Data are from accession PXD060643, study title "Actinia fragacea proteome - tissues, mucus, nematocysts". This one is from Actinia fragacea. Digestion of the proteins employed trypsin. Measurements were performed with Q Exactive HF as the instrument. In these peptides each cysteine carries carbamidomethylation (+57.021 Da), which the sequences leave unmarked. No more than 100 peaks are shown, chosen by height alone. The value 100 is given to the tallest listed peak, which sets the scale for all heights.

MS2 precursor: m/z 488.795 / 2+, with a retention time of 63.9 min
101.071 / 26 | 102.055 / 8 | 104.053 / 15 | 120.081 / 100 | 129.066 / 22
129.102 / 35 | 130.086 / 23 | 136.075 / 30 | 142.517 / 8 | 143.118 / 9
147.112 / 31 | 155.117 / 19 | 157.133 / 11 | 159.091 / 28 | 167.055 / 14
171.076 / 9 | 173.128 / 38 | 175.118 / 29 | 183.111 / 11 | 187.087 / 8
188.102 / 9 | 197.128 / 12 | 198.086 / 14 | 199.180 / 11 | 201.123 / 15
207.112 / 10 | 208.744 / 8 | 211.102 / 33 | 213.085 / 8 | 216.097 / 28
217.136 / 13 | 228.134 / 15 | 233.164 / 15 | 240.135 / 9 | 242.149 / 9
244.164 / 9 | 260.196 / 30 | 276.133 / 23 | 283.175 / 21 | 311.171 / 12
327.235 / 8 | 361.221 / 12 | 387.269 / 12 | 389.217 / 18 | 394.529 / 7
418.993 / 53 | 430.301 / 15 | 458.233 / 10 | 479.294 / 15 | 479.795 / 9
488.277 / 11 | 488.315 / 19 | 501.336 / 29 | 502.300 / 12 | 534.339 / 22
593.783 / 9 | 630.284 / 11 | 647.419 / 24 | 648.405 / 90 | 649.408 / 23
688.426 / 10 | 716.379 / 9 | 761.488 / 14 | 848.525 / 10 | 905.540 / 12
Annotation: imm F at 120.081, y6 at 648.405, SI-CO internal at 173.128, y1-H2O at 129.102, y1 at 147.112, y2 at 260.196, y5 at 501.336, b3 at 216.097, a2 at 101.071, y1-NH3 at 130.086, FAG internal at 276.133, y6 M+1 at 649.408, b2 at 129.066, IFAG internal at 389.217, y4 at 430.301, SI internal at 201.123, y7 at 761.488, b3-H2O at 198.086, y9 at 905.540, b4-H2O at 311.171, SI-H2O internal at 183.111, y8 at 848.525, b5-H2O at 458.233, a3 at 188.102, AGL internal at 242.149
Call: AGSIFAGLLK
Conf.: near certain
Mods: none; Theoretical neutral mass: 975.5753 Da; Bond coverage: 8 of 9; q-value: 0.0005; Source protein: Sodium/glucose cotransporter 5-like (LOC116301626, A0A6P8IIE1); Neutral mass: 975.575 Da; Residues whose order the peaks leave open: G7-L8